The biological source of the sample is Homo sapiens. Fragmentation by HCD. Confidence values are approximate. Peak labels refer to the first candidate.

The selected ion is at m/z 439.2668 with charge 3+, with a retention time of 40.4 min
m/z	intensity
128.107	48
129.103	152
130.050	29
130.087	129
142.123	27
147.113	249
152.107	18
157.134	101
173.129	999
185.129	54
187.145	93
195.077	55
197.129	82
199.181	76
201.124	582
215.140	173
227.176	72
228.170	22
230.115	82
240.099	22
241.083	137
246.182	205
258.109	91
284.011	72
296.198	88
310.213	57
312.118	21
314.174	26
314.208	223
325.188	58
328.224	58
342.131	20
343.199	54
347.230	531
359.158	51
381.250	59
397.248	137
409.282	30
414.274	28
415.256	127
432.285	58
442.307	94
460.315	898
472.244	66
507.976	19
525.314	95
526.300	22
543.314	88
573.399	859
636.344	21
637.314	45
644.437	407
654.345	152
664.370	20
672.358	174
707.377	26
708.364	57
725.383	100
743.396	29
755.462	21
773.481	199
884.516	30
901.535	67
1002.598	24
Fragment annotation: 147.113 -> y1 +K | 246.182 -> y2 +V | 347.230 -> y3 +T | 460.315 -> y4 +I | 573.399 -> y5 +I | 644.437 -> y6 +A | 773.481 -> y7 +E | 901.535 -> y8 +Q | 201.124 -> b2 +TV | 314.208 -> b3 +L | 415.256 -> b4 +T | 543.314 -> b5 +Q | 672.358 -> b6 +E | 743.396 -> b7 +A | 129.103 -> y1-H2O | 130.087 -> y1-NH3 | 228.170 -> y2-H2O | 442.307 -> y4-H2O | 755.462 -> y7-H2O | 884.516 -> y8-NH3 | 296.198 -> b3-H2O | 397.248 -> b4-H2O | 654.345 -> b6-H2O | 725.383 -> b7-H2O | 173.129 -> a2 | 157.134 -> int(AI-CO) | 185.129 -> int(AI) | 187.145 -> int(LT-CO) | 197.129 -> int(LT-H2O) | 199.181 -> int(II-CO) | 215.140 -> int(LT) | 227.176 -> int(II) | 230.115 -> int(TQ) | 240.099 -> int(QE-H2O) | 258.109 -> int(QE) | 310.213 -> int(IIT-H2O) | 314.174 -> int(EAI) | 325.188 -> int(LTQ-H2O) | 328.224 -> int(IIT) | 343.199 -> int(LTQ) | 359.158 -> int(TQE) | 472.244 -> int(LTQE)
Peptide candidates: {"TVLTQEAIITVK": "99%"}
Formula: C59H106N14O19
Theoretical neutral mass: 1314.7759 Da
Error: +2.1 ppm
Share of listed intensity explained: 89%